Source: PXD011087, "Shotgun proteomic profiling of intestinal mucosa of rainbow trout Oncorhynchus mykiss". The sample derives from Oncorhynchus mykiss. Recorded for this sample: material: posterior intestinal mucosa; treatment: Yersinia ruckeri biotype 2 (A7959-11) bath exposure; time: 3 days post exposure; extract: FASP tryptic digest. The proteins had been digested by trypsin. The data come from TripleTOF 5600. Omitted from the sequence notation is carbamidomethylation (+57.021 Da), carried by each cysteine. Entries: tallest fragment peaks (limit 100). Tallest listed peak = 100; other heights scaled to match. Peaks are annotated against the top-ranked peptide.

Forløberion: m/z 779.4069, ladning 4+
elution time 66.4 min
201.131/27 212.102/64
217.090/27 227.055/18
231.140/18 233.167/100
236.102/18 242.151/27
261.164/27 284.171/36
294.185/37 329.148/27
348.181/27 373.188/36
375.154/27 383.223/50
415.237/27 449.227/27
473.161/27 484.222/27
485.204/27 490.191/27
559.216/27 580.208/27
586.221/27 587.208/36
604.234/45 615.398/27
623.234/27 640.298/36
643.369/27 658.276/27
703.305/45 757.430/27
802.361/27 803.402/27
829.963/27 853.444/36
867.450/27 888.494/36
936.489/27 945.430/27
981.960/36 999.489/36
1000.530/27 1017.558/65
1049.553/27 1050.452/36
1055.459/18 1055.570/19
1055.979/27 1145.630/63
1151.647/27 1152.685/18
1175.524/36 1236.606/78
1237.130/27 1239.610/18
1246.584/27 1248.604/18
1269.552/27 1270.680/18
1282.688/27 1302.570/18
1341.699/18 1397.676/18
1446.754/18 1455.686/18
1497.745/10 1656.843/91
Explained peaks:
y7 888.494
y9 1145.630
y10 1282.688
y13 1656.843
y20^2+ 1236.606
b2 261.164
b6 643.369
b9 1017.558
b18^2+ 1049.553
b9-17 1000.530
a2 233.167
DNV internal 329.148
PFQ internal 373.188
PNYD internal 490.191
PNYDN internal 604.234
PNYDNV internal 703.305
Putative IDs:
#1 FLSPVVPNYDNVLPNYHKEPFQQQLK (prob. 0.90)
PTMs: none; Error: +0.3 ppm; Share of listed intensity explained: 34%; Observed mass: 3113.598 Da; Order not shown by the fragments: F1-L2, S3-V6, P7-Y9, D10-L13, P14-Y16, P20-K26